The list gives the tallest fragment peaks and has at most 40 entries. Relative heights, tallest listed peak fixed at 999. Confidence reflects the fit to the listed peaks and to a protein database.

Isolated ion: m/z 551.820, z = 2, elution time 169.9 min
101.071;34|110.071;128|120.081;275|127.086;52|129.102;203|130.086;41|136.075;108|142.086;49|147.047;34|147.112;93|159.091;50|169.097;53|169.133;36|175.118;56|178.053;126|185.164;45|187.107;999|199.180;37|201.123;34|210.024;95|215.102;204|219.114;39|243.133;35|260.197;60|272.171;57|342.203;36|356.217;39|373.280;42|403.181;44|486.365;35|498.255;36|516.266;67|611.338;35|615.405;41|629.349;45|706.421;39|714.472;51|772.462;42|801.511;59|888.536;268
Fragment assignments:
- y1, 147.112
- y2, 260.197
- y3, 373.280
- y4, 486.365
- y5, 615.405
- y6, 714.472
- y7, 801.511
- y8, 888.536
- b2, 215.102
- y1-H2O, 129.102
- y1-NH3, 130.086
- a2, 187.107
- EL internal, 243.133
- VEL internal, 342.203
- ELL internal, 356.217
- SSVE internal, 403.181
Assignment: DVSSVELLLK
Match confidence: very strong, 99%
Mods: none
Share of listed intensity explained: 59%
Source protein: Spectrin beta chain, erythrocytic (Sptb, P15508)
Neutral mass: 1101.625 Da
Order taken from the database: D1-V2

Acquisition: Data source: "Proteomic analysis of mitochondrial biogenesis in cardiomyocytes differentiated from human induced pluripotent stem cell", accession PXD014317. Species listed for the study: Homo sapiens and Mus musculus. Proteins were digested with trypsin. The mass spectrometer used for acquisition was Q Exactive.